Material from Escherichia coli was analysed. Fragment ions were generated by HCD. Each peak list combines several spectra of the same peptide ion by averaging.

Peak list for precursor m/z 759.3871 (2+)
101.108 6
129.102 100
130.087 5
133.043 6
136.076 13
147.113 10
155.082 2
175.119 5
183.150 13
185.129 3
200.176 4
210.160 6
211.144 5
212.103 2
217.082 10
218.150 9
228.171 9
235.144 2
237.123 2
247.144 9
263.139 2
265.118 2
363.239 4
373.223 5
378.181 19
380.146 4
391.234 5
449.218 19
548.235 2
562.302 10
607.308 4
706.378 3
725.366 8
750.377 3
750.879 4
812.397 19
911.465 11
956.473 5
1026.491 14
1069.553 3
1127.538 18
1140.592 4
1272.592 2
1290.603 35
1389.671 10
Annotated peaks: {"147.113": "y1+ +K", "218.150": "y2+ +A", "378.181": "y3+ +C(+57.02)", "449.218": "y4+ +A", "562.302": "y5+ +L", "725.366": "y6+ +Y", "812.397": "y7+ +S", "911.465": "y8+ +V", "1026.491": "y9+ +D", "1127.538": "y10+ +T", "1290.603": "y11+ +Y", "1389.671": "y12+ +V", "228.171": "b2+ +KV", "391.234": "b3+ +Y", "607.308": "b5+ +TD", "706.378": "b6+ +V", "956.473": "b8+ +SY", "1069.553": "b9+ +L", "1140.592": "b10+ +A", "129.102": "y1-H2O+", "130.087": "y1-NH3+", "1272.592": "y11-H2O+", "210.160": "b2-H2O+", "211.144": "b2-NH3+", "373.223": "b3-H2O+", "101.108": "a1+", "200.176": "a2+", "363.239": "a3+", "750.377": "prec-H2O++", "750.879": "prec-NH3++", "185.129": "int. LA", "217.082": "int. TD", "235.144": "int. VY-CO", "237.123": "int. YT-CO", "263.139": "int. VY", "265.118": "int. YT", "380.146": "int. YTD", "133.043": "imm(C(cam))", "136.076": "imm(Y)"}
Best candidate: KVYTDVSYLAC(+57.02)AK
Assignment confidence: 99%
Modifications: carbamidomethylation on C11
Formula: C68H108N16O21S
Monoisotopic mass: 1516.7596 Da
Protein's organism: Escherichia coli
Order not shown by the fragments: none